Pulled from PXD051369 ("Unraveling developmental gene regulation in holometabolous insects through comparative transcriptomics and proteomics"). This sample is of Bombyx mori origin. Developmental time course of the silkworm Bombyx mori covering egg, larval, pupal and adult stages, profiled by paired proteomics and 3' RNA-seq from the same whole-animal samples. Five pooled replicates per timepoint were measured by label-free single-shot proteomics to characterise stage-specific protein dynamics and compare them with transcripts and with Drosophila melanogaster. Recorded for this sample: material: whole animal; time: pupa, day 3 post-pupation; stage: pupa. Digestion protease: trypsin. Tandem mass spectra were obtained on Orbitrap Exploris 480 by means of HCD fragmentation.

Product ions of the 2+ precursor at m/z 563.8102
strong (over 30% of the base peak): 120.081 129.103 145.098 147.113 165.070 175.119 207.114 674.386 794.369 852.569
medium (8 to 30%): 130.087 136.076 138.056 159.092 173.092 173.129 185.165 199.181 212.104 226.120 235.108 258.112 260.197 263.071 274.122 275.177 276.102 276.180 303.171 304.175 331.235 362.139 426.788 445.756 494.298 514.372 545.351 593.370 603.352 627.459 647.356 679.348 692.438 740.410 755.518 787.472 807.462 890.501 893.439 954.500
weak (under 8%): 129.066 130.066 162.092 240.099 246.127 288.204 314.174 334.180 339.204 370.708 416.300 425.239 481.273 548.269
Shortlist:
1. [Gln->pyro-Glu]-QDLIEELKR, 0.85
Formula: C49H83N13O17
Precursor mass error: +2.5 ppm
Explained intensity: 10%
Bonds covered: 5 of 8
Organism: Bombyx mori
Neutral mass: 1125.606 Da
Order not fixed by the main ion series: Q1-L3, L7-K8
Matched peaks: y(1) (175.119), y(3) (416.300), y(4) (545.351), y(5) (674.386), y(6) (787.472)
Probably co-isolated: M[Oxidation]QPQILLLR (2+, m/z 564.33): b(2) (276.102), y(2) (288.204), y(4) (514.372), y(5) (627.459), y(6) (755.518), y(7) (852.569)